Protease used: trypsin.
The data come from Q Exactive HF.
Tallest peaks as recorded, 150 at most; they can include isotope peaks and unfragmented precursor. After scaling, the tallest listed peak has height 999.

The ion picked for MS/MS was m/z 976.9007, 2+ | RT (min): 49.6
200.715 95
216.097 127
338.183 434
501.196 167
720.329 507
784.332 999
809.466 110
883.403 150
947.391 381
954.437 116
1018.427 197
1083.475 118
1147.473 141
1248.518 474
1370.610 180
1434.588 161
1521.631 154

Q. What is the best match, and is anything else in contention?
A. ESSQSWTEAYPSM(+15.99)DYR [high]

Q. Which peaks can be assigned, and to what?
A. 338.183 y2, 784.332 y6, 947.391 y7, 1018.427 y8, 1147.473 y9, 1248.518 y10, 1434.588 y11, 1521.631 y12, 720.329 y6-CH4SO, 1083.475 y9-CH4SO, 501.196 b5-H2O, 216.097 int(SQ)

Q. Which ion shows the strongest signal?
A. m/z 784.332 is y6: the last 6 residues (PSMDYR), charge 1+.